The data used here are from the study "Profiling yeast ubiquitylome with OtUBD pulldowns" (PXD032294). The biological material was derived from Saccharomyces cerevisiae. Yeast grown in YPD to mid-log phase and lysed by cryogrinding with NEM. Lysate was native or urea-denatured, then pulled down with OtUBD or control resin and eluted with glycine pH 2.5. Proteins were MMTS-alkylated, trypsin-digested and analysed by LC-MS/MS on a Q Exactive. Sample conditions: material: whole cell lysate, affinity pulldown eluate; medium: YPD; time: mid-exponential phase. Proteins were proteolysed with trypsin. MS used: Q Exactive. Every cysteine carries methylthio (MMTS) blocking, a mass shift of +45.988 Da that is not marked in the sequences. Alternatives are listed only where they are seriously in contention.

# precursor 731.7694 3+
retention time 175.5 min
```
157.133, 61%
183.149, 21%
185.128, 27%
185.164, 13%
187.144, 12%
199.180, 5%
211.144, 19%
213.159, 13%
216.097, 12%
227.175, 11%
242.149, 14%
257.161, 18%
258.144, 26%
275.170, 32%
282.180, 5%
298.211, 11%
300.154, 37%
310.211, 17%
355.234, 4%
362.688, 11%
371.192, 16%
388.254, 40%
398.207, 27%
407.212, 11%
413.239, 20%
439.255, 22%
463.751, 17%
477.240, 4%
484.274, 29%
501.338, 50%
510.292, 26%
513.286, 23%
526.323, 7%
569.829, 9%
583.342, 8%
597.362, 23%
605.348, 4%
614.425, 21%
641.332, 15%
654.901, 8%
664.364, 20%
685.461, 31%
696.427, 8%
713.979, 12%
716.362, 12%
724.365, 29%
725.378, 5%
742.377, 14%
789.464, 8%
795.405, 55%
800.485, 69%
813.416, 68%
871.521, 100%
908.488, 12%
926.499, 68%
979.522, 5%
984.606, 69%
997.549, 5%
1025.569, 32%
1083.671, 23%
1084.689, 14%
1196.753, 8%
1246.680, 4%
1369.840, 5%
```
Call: AIPIVEAMTALVLADALLIQK (confidence 99%)
Mods: none | Molecular formula: C101H177N23O28S | Monoisotopic mass: 2192.2854 Da | Bond coverage: 13 of 20 | Protein match: Chorismate synthase ARO2 (ARO2, P28777) | Neutral mass: 2192.286 Da
Fragment annotation:
871.521	y8
984.606	y9
800.485	y7
926.499	b9
157.133	a2
501.338	y4
388.254	y3
300.154	int. VEA
275.170	y2
685.461	y6
185.128	b2
258.144	y2-NH3
510.292	int. PIVEA
1083.671	y10
439.255	int. PIVE
614.425	y5
183.149	int. IP-CO
413.239	int. IVEA
211.144	int. IP
257.161	y2-H2O
310.211	int. PIV
371.192	int. LADA
641.332	int. PIVEAM
242.149	int. IQ
185.164	int. IV-CO
213.159	int. IV
908.488	b9-H2O
298.211	int. ALL
227.175	int. LL
1196.753	y11
199.180	int. LL-CO
282.180	b3
979.522	b10-H2O
355.234	int. LIQ